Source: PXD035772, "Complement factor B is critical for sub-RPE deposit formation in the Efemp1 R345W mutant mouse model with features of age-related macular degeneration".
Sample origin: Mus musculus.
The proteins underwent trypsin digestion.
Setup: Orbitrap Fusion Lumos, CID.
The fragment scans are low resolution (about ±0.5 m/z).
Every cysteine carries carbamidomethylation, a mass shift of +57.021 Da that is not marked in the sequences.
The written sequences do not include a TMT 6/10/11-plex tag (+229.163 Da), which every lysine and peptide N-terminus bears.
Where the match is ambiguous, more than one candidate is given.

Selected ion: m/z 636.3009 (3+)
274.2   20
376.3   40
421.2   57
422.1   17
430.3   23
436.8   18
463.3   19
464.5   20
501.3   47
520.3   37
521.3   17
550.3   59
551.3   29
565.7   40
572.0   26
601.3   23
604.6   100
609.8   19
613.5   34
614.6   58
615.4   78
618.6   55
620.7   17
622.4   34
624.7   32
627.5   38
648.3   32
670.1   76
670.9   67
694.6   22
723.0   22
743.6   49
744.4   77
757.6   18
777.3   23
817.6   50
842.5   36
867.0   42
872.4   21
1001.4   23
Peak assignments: 274.2 is y(2) +VR | 421.2 is y(3) +M[Oxidation] | 520.3 is y(4) +V | 648.3 is y(5) +Q | 777.3 is y(6) +E | 872.4 is b(6) | 436.8 is b(6)^2 | 1001.4 is b(7) +E | 501.3 is b(7)^2 | 565.7 is b(8)^2 +E | 694.6 is b(10)^2 +EQ | 817.6 is b(12)^2 +VM[Oxidation] | 867.0 is b(13)^2 +V | 422.1 is y(3) 13C | 521.3 is y(4) 13C
Proposed peptides:
#1 SPEAEEEEEQVM[Oxidation]VR, 0.99
Elemental formula: C75[13C]4H128N19[15N]O32S
Precursor error: -1.1 ppm
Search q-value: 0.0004
Protein match: Nestin (Nes, Q6P5H2)
Protein's organism: Mus musculus
Measured neutral mass: 1905.881 Da
Order not shown by the fragments: S1-E6